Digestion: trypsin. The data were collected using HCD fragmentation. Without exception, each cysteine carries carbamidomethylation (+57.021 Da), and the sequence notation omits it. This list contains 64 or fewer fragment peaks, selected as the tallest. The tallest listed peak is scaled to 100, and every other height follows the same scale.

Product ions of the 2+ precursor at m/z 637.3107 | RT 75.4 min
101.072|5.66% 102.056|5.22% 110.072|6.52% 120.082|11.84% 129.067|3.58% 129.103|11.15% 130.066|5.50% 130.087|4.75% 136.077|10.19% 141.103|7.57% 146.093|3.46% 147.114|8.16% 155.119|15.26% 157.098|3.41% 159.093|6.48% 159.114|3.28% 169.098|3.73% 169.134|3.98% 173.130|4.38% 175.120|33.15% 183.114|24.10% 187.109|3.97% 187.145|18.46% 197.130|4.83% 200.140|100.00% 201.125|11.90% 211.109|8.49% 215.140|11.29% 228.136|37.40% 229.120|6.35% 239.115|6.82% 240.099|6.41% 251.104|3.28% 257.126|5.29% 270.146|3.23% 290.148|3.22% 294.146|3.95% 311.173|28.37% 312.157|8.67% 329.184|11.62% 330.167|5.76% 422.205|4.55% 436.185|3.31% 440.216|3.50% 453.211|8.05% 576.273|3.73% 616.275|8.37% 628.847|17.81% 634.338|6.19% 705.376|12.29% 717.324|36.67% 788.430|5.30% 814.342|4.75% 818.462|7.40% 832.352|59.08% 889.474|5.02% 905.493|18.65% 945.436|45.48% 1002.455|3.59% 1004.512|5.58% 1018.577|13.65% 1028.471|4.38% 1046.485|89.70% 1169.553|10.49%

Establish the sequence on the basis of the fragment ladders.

Precursor m/z = 637.3107, charge = 2+, neutral mass = 1272.607 Da.

Stepping through the y ions from the C-terminus, beginning from water plus a proton (19.018):
y1 175.120: +156.102 = R
y2 290.148: +115.028 = D
y3 453.211: +163.063 = Y
y4 616.275: +163.064 = Y
y5 717.324: +101.049 = T
y6 832.352: +115.028 = D
y7 945.436: +113.084 = L/I
y8 1046.485: +101.049 = T
Step from the last y ion to MH+: 227.13 = possibly A + R, or L/I + N, or Q + V (order not shown)

b series read N-terminus first; origin at a proton (1.007):
b2 228.136: +227.129 = possibly A + R, or L/I + N, or Q + V (order not shown)
b3 329.184: +101.048 = T

What the steps support is [gap 227.129]TLDTYYDR; they leave the rest open. L = Leu or Ile.

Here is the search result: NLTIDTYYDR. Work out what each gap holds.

NL weighs 227.127, for the gap of 227.129.
The peptide's calculated mass is 1272.599 Da.

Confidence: confident
Marked peaks: 136.077 imm Y, 175.120 y1, 187.145 internal LT-CO, 197.130 internal LT-H2O, 200.140 a2, 201.125 internal ID-CO, 211.109 b2-NH3, 215.140 internal LT, 228.136 b2, 229.120 internal ID, 290.148 y2, 311.173 b3-H2O, 312.157 b3-NH3, 329.184 b3, 330.167 internal TID, 436.185 y3-NH3, 453.211 y3, 616.275 y4, 717.324 y5, 814.342 y6-H2O, 832.352 y6, 945.436 y7, 1028.471 y8-H2O, 1046.485 y8